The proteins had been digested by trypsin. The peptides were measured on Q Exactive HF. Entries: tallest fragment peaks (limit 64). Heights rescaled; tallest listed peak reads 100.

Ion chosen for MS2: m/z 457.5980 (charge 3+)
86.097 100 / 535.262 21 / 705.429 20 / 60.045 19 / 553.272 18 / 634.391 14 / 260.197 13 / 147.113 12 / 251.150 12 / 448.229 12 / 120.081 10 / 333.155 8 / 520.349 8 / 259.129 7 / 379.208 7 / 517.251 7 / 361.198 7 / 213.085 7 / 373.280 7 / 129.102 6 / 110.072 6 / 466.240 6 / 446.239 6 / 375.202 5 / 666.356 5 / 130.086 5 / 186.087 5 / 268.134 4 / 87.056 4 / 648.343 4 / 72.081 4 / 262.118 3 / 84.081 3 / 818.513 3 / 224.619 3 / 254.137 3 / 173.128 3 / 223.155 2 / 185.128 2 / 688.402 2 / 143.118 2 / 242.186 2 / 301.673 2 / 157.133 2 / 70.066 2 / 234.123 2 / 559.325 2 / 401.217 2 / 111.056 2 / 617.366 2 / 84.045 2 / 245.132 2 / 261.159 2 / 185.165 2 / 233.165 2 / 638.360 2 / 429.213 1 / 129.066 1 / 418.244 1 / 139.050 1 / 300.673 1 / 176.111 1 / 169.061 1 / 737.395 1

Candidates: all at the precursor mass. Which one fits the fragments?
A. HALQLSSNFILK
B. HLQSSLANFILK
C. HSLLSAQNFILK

Choice B, HLQSSLANFILK.

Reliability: 99%
Labelled peaks: imm. L/I (86.097) | b5-H2O (535.262) | y6 (705.429) | imm. S (60.045) | b5 (553.272) | y5 (634.391) | y2 (260.197) | y1 (147.113) | b2 (251.150) | b4-H2O (448.229) | imm. F (120.081) | internal ANF (333.155) | y4 (520.349) | b3 (379.208) | b3-H2O (361.198) | y3 (373.280) | y1-H2O (129.102) | imm. H (110.072) | b4 (466.240) | internal LANF (446.239) | internal NFI (375.202) | b6 (666.356) | y1-NH3 (130.086) | internal AN (186.087) | b5-H2O 2+ (268.134) | imm. N (87.056) | b6-H2O (648.343) | internal NF (262.118) | imm. K-NH3 (84.081) | y7 (818.513) | b4-H2O 2+ (224.619) | a2 (223.155) | internal LA (185.128) | y6-NH3 (688.402) | y2-H2O (242.186) | internal LA-CO (157.133) | internal NF-CO (234.123) | y11 2+ (617.366) | imm. Q-NH3 (84.045) | internal FI (261.159) | internal FI-CO (233.165) | a6 (638.360) | b7 (737.395)